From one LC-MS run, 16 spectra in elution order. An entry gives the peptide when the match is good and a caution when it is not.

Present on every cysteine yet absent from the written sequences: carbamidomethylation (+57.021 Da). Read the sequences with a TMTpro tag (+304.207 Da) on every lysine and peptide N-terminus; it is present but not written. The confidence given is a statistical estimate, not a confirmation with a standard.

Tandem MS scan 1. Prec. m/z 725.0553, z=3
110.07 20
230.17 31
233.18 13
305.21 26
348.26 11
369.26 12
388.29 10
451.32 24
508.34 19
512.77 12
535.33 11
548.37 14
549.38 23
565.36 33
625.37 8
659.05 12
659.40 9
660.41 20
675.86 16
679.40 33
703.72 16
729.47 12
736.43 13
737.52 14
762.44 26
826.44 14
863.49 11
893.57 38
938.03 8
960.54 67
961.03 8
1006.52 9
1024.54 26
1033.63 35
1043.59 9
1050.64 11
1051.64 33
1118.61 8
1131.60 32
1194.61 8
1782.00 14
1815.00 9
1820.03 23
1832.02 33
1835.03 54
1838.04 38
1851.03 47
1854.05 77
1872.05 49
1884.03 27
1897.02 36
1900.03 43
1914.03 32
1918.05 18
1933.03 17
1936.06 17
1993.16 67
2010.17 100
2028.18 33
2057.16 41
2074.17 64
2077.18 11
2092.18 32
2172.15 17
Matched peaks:
451.32  y1
508.34  y2
565.36  y3
679.40  y4
826.44  y5
1024.54  y7
512.77  y7++
737.52  b1
369.26  b1++
762.44  y5-CH4SO
863.49  y6-CH4SO
960.54  y7-CH4SO
893.57  b3-H2O
1051.64  b5-H3PO4
1131.60  b5-H2O
625.37  b7-H3PO4++
703.72  prec-CH4SO+++
305.21  tag ion
Candidates:
  KSSGT(ph)PTM(ox)NGGK (confidence 50%)
  KSS(ph)GTPTM(ox)NGGK (confidence 35%)
  KS(ph)SGTPTM(ox)NGGK (confidence 10%)
Protein's organism: Rattus norvegicus
Observed mass: 2172.144 Da

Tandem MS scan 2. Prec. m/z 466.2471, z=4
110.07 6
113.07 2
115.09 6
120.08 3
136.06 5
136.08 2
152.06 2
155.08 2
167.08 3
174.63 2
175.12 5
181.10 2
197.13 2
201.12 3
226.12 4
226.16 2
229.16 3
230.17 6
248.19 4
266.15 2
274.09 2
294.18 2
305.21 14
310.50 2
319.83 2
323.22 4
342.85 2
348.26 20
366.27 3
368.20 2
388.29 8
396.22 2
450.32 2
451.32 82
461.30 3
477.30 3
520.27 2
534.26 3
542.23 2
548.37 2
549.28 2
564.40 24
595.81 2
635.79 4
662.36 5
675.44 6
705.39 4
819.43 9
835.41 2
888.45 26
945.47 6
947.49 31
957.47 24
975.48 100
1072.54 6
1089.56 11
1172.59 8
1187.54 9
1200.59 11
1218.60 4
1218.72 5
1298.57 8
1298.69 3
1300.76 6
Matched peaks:
451.32  y1
226.16  y1++
564.40  y2
549.28  b2
705.39  b3
819.43  b4
1298.57  b8
675.44  y3-NH3
888.45  b5-H2O
975.48  b6-H3PO4
1072.54  b7-H3PO4
1200.59  b8-H3PO4
226.12  int(PQ)
305.21  tag ion
Candidates:
  EDRNSS(ph)PQIK (confidence 60%)
  EDRNS(ph)SPQIK (confidence 35%)
Protein's organism: Rattus norvegicus
Observed mass: 1860.959 Da

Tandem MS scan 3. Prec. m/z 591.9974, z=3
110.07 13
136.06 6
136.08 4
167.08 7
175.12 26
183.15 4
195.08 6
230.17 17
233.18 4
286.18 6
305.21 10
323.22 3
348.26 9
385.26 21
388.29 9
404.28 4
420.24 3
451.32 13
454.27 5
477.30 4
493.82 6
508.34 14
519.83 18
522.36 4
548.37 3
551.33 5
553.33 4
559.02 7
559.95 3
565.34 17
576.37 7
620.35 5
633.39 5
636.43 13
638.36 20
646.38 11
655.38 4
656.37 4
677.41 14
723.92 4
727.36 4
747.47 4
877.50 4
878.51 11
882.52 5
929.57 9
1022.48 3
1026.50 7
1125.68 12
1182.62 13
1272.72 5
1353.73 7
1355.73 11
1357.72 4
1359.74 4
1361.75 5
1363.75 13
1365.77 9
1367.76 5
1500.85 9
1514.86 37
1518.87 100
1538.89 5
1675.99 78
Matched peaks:
175.12  y1
385.26  y3
404.28  b1
519.83  b4++
1125.68  b5
454.27  y4-H3PO4
551.33  y5-H3PO4
638.36  y6-H3PO4
1272.72  y9-H3PO4
646.38  b7-H3PO4++
305.21  tag ion
Candidates:
  VKSDSPS(ph)PLR (confidence 99%)
PTMs: phosphorylation on S7
Theoretical neutral mass: 1772.9683 Da
Explained intensity: 20%
Protein's organism: Rattus norvegicus
Observed mass: 1772.970 Da
Stretches of unproven order: K2-D4, P6-S7, P8-L9

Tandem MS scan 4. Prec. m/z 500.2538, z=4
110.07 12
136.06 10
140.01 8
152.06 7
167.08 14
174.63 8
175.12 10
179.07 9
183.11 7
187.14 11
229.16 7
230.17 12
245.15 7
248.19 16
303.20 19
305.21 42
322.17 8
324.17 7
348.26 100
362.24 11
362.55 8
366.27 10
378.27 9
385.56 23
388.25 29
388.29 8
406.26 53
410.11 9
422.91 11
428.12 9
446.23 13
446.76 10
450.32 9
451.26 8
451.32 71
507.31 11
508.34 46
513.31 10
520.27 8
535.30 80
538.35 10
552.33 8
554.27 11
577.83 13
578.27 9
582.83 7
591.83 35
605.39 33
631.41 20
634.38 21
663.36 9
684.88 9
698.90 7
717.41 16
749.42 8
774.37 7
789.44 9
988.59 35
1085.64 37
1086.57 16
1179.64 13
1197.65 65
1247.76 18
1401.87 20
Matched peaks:
451.32  y1
508.34  y2
605.39  y3
303.20  y3++
1086.57  y7
406.26  b1
535.30  b2
988.59  y7-H3PO4
1085.64  y8-H3PO4
717.41  b4-H3PO4
378.27  a1
507.31  a2
305.21  tag ion
Candidates:
  TELS(ph)PSRAS(ph)PGK (confidence 75%)
  TELS(ph)PS(ph)RASPGK (confidence 20%)
Protein's organism: Rattus norvegicus
Observed mass: 1996.986 Da

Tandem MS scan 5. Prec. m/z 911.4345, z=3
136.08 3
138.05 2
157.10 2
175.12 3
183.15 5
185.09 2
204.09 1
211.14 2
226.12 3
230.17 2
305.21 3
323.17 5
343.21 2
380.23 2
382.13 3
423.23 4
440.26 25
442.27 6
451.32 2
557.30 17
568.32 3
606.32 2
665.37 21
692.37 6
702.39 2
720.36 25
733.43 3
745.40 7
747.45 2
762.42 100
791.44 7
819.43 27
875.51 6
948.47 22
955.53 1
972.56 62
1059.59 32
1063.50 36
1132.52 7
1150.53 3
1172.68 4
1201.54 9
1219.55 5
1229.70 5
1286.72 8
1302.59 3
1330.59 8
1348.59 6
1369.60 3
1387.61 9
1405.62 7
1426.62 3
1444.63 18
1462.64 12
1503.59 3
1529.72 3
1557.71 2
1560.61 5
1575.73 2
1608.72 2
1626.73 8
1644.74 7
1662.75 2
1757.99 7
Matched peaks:
175.12  y1
343.21  y3
440.26  y4
568.32  y5
665.37  y6
762.42  y7
875.51  y8
972.56  y9
1059.59  y10
1172.68  y11
1229.70  y12
1286.72  y13
442.27  b1
557.30  b2
720.36  b3
819.43  b4
948.47  b5
1063.50  b6
1150.53  b7
1503.59  b10
1560.61  b11
423.23  y4-NH3
745.40  y7-NH3
955.53  y9-NH3
1132.52  b7-H2O
1219.55  b8-H3PO4
1348.59  b9-H3PO4
1405.62  b10-H3PO4
1462.64  b11-H3PO4
1575.73  b12-H3PO4
1662.75  b13-H3PO4
692.37  a3
791.44  a4
157.10  int(SP-CO)
183.15  int(PL-CO)
185.09  int(SP)
211.14  int(PL)
226.12  int(PQ)
323.17  int(PPQ)
136.08  Y immonium
305.21  tag ion
Candidates:
  HDYVEDSS(ph)EGGLSPLPPQPPAR (confidence 95%)
PTMs: phosphorylation on S8
Theoretical neutral mass: 2731.2815 Da
Explained intensity: 83%
Protein's organism: Rattus norvegicus
Observed mass: 2731.282 Da
Stretches of unproven order: S8-E9, P20-A21

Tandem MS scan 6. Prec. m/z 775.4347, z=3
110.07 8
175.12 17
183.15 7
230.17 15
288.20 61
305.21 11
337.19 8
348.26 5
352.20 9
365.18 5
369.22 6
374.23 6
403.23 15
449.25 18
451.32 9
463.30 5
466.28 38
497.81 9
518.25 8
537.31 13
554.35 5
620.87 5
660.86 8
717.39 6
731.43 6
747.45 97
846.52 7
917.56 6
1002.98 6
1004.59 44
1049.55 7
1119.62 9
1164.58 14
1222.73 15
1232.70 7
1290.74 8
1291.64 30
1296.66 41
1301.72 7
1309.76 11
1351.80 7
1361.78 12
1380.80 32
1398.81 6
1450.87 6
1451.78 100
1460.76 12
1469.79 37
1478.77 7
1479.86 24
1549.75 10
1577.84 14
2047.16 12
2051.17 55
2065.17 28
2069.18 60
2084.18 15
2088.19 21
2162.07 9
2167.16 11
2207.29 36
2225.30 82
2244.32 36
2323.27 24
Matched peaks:
175.12  y1
369.22  y3
466.28  y4
537.31  y5
747.45  y7
846.52  y8
917.56  y9
1004.59  y10
1119.62  y11
1232.70  y12
463.30  b3++
660.86  b6++
1478.77  b8
1577.84  b9
352.20  y3-NH3
449.25  y4-NH3
1301.72  y13-H3PO4
497.81  b4-H3PO4++
554.35  b5-H3PO4++
1222.73  b6-H3PO4
1309.76  b7-H3PO4
1380.80  b8-H3PO4
1460.76  b8-H2O
1479.86  b9-H3PO4
305.21  tag ion
Candidates:
  KTSS(ph)LDSAVPIAPPPR (confidence 95%)
PTMs: phosphorylation on S4
Theoretical neutral mass: 2323.2798 Da
Explained intensity: 34%
Observed mass: 2323.282 Da
Stretches of unproven order: K1-S3, P10-I11

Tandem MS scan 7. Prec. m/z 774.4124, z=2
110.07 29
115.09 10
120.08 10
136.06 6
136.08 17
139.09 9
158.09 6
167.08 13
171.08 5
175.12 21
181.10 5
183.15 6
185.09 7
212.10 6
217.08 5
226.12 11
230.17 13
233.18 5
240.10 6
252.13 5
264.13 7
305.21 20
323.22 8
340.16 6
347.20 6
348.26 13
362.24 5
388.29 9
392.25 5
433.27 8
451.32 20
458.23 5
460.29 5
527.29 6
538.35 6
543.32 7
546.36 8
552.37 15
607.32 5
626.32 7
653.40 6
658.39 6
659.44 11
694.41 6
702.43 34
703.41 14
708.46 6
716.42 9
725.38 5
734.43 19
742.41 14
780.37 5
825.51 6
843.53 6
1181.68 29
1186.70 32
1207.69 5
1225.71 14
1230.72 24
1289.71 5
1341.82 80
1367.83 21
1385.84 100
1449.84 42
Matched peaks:
175.12  y1
347.20  y3
460.29  y4
607.32  y5
362.24  b1
433.27  b2
546.36  b3
659.44  b4
158.09  y1-NH3
543.32  y5-CH4SO
843.53  b6-H3PO4
742.41  prec-CH4SO++
305.21  tag ion
Candidates:
  GAILTT(ph)M(ox)LATR (confidence 45%)
  GAILT(ph)TM(ox)LATR (confidence 45%)
Observed mass: 1546.810 Da

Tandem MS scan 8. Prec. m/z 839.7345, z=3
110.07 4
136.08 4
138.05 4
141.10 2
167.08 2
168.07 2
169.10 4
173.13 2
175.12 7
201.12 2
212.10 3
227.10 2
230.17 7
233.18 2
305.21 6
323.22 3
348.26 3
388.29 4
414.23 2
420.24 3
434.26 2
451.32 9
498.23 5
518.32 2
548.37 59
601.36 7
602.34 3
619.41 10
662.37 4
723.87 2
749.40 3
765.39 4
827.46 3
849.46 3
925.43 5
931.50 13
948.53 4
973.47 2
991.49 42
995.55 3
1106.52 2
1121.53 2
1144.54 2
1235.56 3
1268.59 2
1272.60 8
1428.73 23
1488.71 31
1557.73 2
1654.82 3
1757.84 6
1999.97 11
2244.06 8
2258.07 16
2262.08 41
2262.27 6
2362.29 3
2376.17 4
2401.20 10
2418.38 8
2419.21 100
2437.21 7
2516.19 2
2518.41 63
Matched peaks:
175.12  y1
765.39  y7
991.49  y9
1106.52  y10
1235.56  y11
1488.71  y13
420.24  b1
662.37  b3
749.40  b4
973.47  y9-H2O
1557.73  y14-H3PO4
1757.84  y16-H3PO4
1999.97  y18-H3PO4
931.50  b6-H3PO4
1428.73  b10-H3PO4
1654.82  b12-H3PO4
498.23  int(PRED)
305.21  tag ion
Candidates:
  DLESLS(ph)PREDPEMSTALSR (confidence 98%)
PTMs: phosphorylation on S6
Theoretical neutral mass: 2516.1790 Da
Explained intensity: 27%
Protein's organism: Rattus norvegicus
Observed mass: 2516.182 Da
Stretches of unproven order: L2-E3, L5-S6, P7-R8, P11-E12, M13-S18

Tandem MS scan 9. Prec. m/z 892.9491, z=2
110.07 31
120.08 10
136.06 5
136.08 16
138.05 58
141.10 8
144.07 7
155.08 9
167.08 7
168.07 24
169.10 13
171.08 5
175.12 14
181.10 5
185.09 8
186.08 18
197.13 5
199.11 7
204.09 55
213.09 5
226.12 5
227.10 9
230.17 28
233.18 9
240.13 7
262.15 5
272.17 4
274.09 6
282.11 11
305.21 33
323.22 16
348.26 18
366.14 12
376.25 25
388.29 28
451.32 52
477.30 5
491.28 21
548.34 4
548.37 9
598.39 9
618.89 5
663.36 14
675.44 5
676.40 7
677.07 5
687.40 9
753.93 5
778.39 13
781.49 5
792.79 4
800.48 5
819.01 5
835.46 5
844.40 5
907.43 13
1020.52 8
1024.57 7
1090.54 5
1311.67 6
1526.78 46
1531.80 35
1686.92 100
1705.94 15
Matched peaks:
451.32  y1
598.39  y2
376.25  b1
477.30  b2
548.34  b3
663.36  b4
778.39  b5
907.43  b6
1020.52  b7
1024.57  y6-H3PO4
1311.67  y9-H3PO4
348.26  a1
120.08  F immonium
305.21  tag ion
Candidates:
  ATADDELS(ph)FK (confidence 99%)
PTMs: phosphorylation on S8
Theoretical neutral mass: 1783.8890 Da
Explained intensity: 23%
Protein's organism: Rattus norvegicus
Observed mass: 1783.884 Da
Stretches of unproven order: none

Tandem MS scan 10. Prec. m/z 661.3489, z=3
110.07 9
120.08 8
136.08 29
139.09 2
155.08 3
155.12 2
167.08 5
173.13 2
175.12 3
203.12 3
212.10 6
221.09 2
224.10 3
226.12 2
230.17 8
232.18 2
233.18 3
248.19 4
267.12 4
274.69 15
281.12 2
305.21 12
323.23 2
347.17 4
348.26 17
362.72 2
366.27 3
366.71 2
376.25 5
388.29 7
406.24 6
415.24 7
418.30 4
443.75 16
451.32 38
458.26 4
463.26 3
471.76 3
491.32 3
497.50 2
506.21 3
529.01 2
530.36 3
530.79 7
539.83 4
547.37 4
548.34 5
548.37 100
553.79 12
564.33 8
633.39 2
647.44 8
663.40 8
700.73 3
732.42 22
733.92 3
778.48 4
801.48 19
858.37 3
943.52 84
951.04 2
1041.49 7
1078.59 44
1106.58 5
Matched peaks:
451.32  y1
548.37  y2
274.69  y2++
647.44  y3
778.48  y4
376.25  b1
564.33  b3
663.40  b4
1041.49  b8
530.36  y2-H2O
732.42  b5-H3PO4
943.52  b8-H3PO4
1106.58  b9-H3PO4
348.26  a1
155.08  int(PG)
212.10  int(PGG)
221.09  int(GY)
506.21  int(PGGYM)
136.08  Y immonium
305.21  tag ion
Candidates:
  ASTVS(ph)PGGYMVPK (confidence 99%)
PTMs: phosphorylation on S5
Theoretical neutral mass: 1981.0241 Da
Explained intensity: 61%
Protein's organism: Rattus norvegicus
Observed mass: 1981.025 Da
Stretches of unproven order: S2-T3, S5-G8

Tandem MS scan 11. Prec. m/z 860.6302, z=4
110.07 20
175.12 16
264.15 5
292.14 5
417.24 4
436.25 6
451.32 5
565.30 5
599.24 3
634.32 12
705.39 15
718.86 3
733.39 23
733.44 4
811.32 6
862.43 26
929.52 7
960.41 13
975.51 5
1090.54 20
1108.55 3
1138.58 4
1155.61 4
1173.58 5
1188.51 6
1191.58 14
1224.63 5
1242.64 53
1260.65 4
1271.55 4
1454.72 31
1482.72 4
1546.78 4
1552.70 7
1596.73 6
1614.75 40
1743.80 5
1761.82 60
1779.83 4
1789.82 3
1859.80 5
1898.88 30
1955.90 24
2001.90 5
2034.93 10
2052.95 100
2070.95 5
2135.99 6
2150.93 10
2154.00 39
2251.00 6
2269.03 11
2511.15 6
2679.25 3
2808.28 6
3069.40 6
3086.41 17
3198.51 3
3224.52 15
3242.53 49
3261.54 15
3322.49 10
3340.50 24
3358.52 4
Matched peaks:
175.12  y1
417.24  y3
1552.70  y13
1859.80  y15
2150.93  y18
436.25  b1
565.30  b2
960.41  b5
1188.51  b7
929.52  y8-H3PO4
1155.61  y10-H3PO4
1242.64  y11-H3PO4
1454.72  y13-H3PO4
1614.75  y14-H3PO4
1761.82  y15-H3PO4
1898.88  y16-H3PO4
1955.90  y17-H3PO4
2052.95  y18-H3PO4
2154.00  y19-H3PO4
2269.03  y20-H3PO4
2511.15  y22-H3PO4
634.32  b3-H3PO4
733.39  b4-H3PO4
862.43  b5-H3PO4
975.51  b6-H3PO4
1090.54  b7-H3PO4
1191.58  b8-H3PO4
1271.55  b8-H2O
1482.72  b11-H3PO4
1789.82  b13-H3PO4
2001.90  b15-H3PO4
292.14  int(PGH)
599.24  int(PGHFC)
110.07  H immonium
Candidates:
  MES(ph)VELDTPGHFCPDSPESSRLS(ph)LER (confidence 35%)
  MES(ph)VELDTPGHFCPDSPES(ph)SRLSLER (confidence 30%)
  MES(ph)VELDTPGHFCPDSPESS(ph)RLSLER (confidence 30%)
Protein's organism: Rattus norvegicus
Observed mass: 3438.492 Da

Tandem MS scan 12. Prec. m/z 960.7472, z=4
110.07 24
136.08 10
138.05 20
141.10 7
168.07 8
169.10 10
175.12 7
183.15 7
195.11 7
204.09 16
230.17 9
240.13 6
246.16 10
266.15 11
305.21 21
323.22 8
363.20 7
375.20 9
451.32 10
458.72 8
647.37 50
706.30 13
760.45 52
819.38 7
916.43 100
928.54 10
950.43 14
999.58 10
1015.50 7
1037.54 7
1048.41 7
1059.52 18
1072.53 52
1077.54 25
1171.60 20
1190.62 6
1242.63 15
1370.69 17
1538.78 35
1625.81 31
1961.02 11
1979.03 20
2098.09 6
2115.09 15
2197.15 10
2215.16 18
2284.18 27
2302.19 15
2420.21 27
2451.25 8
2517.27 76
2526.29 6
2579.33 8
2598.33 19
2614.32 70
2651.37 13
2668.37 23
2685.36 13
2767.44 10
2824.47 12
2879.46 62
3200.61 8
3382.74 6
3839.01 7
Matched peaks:
175.12  y1
1961.02  y18
1037.54  y19++
323.22  b3++
110.07  H immonium
136.08  Y immonium
305.21  tag ion
Candidates:
  LRAAY(ph)HPEFPTVLTALEIDNAVVANSLIDM(ox)R (confidence 45%)
  DLPQGRENPMVY(ph)RTSTISSSALGVVMSQK (confidence 10%)
  LRAAYHPEFPT(ph)VLTALEIDNAVVANSLIDM(ox)R (confidence 5%)
Observed mass: 3838.960 Da

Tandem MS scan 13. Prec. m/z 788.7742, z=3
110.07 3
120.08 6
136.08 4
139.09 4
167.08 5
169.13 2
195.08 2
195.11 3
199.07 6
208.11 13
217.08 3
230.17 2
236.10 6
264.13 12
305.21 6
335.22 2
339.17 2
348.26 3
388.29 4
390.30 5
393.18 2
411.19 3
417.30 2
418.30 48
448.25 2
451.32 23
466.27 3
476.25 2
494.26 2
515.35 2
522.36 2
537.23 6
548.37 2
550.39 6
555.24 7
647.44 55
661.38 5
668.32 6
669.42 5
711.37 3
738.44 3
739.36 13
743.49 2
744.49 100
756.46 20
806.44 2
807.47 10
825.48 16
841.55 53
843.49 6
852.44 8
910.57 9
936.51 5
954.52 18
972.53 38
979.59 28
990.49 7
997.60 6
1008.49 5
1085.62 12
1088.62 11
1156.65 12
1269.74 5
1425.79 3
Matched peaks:
451.32  y1
550.39  y2
647.44  y3
744.49  y4
841.55  y5
418.30  b1
515.35  b2
669.42  b4
756.46  b5
843.49  b6
972.53  b7
1085.62  b8
1156.65  b9
1269.74  b10
910.57  y6-H3PO4
997.60  y7-H3PO4
738.44  b5-H2O
825.48  b6-H2O
954.52  b7-H2O
1425.79  b12-H3PO4
390.30  a1
195.11  int(PP)
199.07  int(SE-H2O)
217.08  int(SE)
339.17  int(PPGS)
555.24  int(PPGSSE)
305.21  tag ion
Candidates:
  LPPGSSELALSS(ph)PPPVK (confidence 90%)
  LPPGSSELALS(ph)SPPPVK (confidence 5%)
PTMs: phosphorylation on S12
Theoretical neutral mass: 2363.2999 Da
Explained intensity: 70%
Protein's organism: Rattus norvegicus
Observed mass: 2363.301 Da
Stretches of unproven order: P3-G4, S11-S12

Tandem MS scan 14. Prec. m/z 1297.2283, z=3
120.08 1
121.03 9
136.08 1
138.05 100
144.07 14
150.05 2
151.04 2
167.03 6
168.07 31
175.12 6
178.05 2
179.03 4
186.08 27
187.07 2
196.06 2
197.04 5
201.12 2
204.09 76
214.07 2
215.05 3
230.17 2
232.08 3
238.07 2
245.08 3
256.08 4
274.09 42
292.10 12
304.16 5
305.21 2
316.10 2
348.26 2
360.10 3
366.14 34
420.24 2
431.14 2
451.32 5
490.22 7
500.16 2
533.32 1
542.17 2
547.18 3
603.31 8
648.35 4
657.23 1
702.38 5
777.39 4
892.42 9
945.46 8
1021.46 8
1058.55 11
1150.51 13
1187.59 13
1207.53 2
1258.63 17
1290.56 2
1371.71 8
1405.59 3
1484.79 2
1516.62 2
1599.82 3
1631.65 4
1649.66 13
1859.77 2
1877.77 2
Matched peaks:
175.12  y1
304.16  y2
490.22  y4
603.31  y5
702.38  y6
945.46  y8
1058.55  y9
1187.59  y10
1258.63  y11
1371.71  y12
1484.79  y13
1599.82  y14
420.24  b1
533.32  b2
648.35  b3
777.39  b4
892.42  b5
1021.46  b6
1150.51  b7
1207.53  b8
1290.56  b9-H3PO4
1405.59  b10-H3PO4
1649.66  b12-H3PO4
1877.77  b14-H3PO4
360.10  int(DED)
431.14  int(DEEG)
305.21  tag ion
Candidates:
  DLDEDEEGT(ph)DEDVEADEDLLAELNEVLGEER (confidence 99%)
PTMs: phosphorylation on T9
Theoretical neutral mass: 3888.6646 Da
Explained intensity: 28%
Protein's organism: Rattus norvegicus
Observed mass: 3888.663 Da
Stretches of unproven order: T9-E17, N24-E25, G28-E29

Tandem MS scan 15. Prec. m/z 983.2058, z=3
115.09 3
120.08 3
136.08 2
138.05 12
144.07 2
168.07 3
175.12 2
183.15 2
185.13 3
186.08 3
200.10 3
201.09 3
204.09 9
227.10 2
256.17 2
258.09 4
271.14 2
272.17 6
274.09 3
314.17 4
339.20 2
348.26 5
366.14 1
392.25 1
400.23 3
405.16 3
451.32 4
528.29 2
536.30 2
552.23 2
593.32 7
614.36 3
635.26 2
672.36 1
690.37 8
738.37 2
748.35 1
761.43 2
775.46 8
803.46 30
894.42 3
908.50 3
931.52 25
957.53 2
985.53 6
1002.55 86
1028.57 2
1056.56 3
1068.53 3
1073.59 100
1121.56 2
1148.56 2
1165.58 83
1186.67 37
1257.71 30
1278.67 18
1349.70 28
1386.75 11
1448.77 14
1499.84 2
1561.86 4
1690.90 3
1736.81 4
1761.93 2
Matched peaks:
175.12  y1
272.17  y2
400.23  y3
614.36  y5
761.43  y6
908.50  y7
1068.53  y8
1165.58  y9
1278.67  y10
1349.70  y11
1448.77  y12
1561.86  y13
1690.90  y14
1761.93  y15
392.25  b1
536.30  b3
593.32  b4
690.37  b5
803.46  b6
931.52  b7
1002.55  b8
1073.59  b9
1186.67  b10
1257.71  b11
1386.75  b12
1499.84  b13
1148.56  y9-NH3
672.36  b5-H2O
985.53  b8-NH3
1056.56  b9-NH3
775.46  a6
185.13  int(AL)
200.10  int(QA)
201.09  int(AE)
256.17  int(AAL)
258.09  int(PC)
271.14  int(QAA)
314.17  int(LAE)
339.20  int(PIQ)
405.16  int(PCF)
552.23  int(PCFF)
120.08  F immonium
Candidates:
  SGSGPIQAALAELVALPCFFTLQPR (confidence 99%)
PTMs: only the fixed ones
Theoretical neutral mass: 2946.5962 Da
Explained intensity: 89%
Protein's organism: Rattus norvegicus
Observed mass: 2946.596 Da
Stretches of unproven order: G2-S3, T21-L22

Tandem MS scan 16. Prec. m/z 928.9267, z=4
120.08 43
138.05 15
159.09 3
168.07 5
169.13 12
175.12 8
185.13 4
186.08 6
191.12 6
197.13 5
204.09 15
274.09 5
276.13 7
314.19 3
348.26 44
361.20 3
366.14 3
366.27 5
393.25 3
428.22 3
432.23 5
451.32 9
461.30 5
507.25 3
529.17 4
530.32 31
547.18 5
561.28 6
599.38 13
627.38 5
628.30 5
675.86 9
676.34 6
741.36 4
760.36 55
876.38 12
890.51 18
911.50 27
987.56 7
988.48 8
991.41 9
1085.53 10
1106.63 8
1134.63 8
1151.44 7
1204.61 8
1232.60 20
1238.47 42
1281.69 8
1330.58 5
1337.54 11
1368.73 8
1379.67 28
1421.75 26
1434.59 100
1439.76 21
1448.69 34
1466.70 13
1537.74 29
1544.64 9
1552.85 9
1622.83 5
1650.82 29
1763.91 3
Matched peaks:
175.12  y1
361.20  y2
432.23  y3
561.28  y4
876.38  y7
991.41  y8
1151.44  y9
1238.47  y10
1337.54  y11
1434.59  y12
461.30  b2
628.30  b3
1330.58  b9
1544.64  y13-H2O
530.32  b3-H3PO4
627.38  b4-H3PO4
988.48  b7-H3PO4
1085.53  b8-H3PO4
1232.60  b9-H3PO4
1379.67  b10-H3PO4
1466.70  b11-H3PO4
1537.74  b12-H3PO4
1650.82  b13-H3PO4
1763.91  b14-H3PO4
169.13  int(PV-CO)
185.13  int(AI)
197.13  int(PV)
276.13  int(FQ)
120.08  F immonium
159.09  W immonium
Candidates:
  GVS(ph)PPPS(ph)PFFSAILAAFQPVSCDDAEEAWR (confidence 99%)
PTMs: phosphorylation on S3 and phosphorylation on S7
Theoretical neutral mass: 3711.6683 Da
Explained intensity: 54%
Protein's organism: Rattus norvegicus
Observed mass: 3711.678 Da
Stretches of unproven order: G1-V2, P4-F9, F10-Q18, D24-E26

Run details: The sample is from Rattus norvegicus. Conditions of this sample: material: hippocampus; time: aged (70 weeks old at start); extract: phosphopeptide enrichment; tmt mix: ethanol gavage and water gavage rats; fraction: 4. Proteolysis was carried out with trypsin. The peptides were measured on Q Exactive HF.